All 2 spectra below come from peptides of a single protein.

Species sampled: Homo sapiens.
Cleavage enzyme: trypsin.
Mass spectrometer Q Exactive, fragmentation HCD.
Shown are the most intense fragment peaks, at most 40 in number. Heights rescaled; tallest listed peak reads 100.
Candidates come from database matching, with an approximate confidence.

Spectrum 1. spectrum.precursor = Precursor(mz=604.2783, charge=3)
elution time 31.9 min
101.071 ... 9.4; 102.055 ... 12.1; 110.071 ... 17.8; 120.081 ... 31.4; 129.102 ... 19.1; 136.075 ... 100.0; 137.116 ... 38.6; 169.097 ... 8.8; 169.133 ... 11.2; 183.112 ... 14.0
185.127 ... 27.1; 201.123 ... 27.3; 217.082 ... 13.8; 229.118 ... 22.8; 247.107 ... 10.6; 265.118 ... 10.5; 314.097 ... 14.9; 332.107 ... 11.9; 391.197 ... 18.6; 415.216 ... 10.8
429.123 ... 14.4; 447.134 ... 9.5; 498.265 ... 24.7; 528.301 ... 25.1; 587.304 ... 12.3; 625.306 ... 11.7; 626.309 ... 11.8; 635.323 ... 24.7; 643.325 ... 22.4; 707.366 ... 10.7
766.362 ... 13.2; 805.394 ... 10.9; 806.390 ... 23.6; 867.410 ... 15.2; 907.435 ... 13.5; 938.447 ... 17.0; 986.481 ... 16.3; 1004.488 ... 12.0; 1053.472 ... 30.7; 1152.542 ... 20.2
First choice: IDDSEVVDATMHGNAAR(+10) (prob. 99%)
Fragment ions: y10 = 1053.472, a2 = 201.123, y1 = 185.127, y6 = 635.323, y5 = 498.265, b2 = 229.118, y11 = 1152.542, imm H = 110.071, y9 = 938.447, y8 = 867.410, int DSE-H2O = 314.097, y7 = 766.362, imm E = 102.055, int DSE = 332.107, y12(2+) = 626.309, int SEVV = 415.216, int DDSE = 447.134

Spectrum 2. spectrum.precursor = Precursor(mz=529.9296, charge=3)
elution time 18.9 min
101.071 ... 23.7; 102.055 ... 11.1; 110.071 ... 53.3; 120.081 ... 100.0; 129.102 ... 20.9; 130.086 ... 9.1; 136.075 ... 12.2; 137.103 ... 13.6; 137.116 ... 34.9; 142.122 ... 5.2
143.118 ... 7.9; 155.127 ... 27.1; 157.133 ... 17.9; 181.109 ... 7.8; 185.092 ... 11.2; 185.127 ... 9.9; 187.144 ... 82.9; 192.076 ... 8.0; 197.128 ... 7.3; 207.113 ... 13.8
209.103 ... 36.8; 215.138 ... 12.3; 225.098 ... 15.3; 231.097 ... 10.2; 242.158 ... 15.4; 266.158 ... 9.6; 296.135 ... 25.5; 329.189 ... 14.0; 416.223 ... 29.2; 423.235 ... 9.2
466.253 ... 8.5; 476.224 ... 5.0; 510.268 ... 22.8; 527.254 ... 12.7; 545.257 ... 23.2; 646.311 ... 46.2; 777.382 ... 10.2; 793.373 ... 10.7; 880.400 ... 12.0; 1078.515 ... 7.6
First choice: TIAHSPTSFTESSSK(+8) (prob. 99%)
Fragment ions: imm F = 120.081, a2 = 187.144, imm H = 110.071, y6 = 646.311, int AH = 209.103, y1-H2O = 137.116, y4 = 416.223, y1 = 155.127, int AHS = 296.135, y5 = 545.257, b5 = 510.268, int IA-CO = 157.133, y2 = 242.158, int HS = 225.098, y3 = 329.189, y5-H2O = 527.254, b2 = 215.138, y8 = 880.400, int SP = 185.092, imm E = 102.055, y7 = 793.373, int TE = 231.097, b8-H2O = 777.382, int IA = 185.127, b4 = 423.235, int AH-CO = 181.109, y10 = 1078.515, b2-H2O = 197.128

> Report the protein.
Histone-lysine N-methyltransferase 2A (KMT2A, Q03164).